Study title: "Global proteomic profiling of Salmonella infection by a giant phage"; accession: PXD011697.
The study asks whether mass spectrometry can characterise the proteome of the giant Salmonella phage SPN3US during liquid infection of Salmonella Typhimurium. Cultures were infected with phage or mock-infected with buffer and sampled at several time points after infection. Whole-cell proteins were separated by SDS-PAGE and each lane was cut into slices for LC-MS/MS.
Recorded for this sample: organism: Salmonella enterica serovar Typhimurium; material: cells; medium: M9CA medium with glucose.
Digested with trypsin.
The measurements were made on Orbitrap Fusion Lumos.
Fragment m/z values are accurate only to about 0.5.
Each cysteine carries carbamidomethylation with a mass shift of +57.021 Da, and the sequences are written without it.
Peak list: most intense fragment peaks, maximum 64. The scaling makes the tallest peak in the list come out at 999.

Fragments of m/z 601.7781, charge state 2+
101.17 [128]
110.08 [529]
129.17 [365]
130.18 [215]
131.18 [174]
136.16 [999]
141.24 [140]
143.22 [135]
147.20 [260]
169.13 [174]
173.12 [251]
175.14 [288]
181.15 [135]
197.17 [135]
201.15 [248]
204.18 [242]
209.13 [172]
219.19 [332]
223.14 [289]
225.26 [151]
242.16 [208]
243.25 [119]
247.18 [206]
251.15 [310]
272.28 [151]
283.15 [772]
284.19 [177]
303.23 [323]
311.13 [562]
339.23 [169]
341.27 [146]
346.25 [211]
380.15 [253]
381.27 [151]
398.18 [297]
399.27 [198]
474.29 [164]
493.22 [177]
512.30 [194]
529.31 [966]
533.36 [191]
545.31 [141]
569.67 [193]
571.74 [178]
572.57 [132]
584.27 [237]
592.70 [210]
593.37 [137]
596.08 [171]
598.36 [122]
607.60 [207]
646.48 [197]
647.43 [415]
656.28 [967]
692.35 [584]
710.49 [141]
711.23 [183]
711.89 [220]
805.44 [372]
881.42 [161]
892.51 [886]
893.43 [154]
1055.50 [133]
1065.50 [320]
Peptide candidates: {"M(ox)YSLYPEQR": "99%"}
PTMs: oxidation on M1 | Calculated monoisotopic mass: 1201.5438 Da | Bond coverage: 7 of 8 | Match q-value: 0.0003
Peak identities:
- immonium Y, 136.16
- y1, 175.14
- a2, 283.15
- y2, 303.23
- b2, 311.13
- b3-18, 380.15
- b3, 398.18
- b4-18, 493.22
- y4-17, 512.30
- y4, 529.31
- precursor-18^2+, 592.70
- b5-18, 656.28
- y5, 692.35
- y6, 805.44
- y7, 892.51
- y7 iso1, 893.43
- y8, 1055.50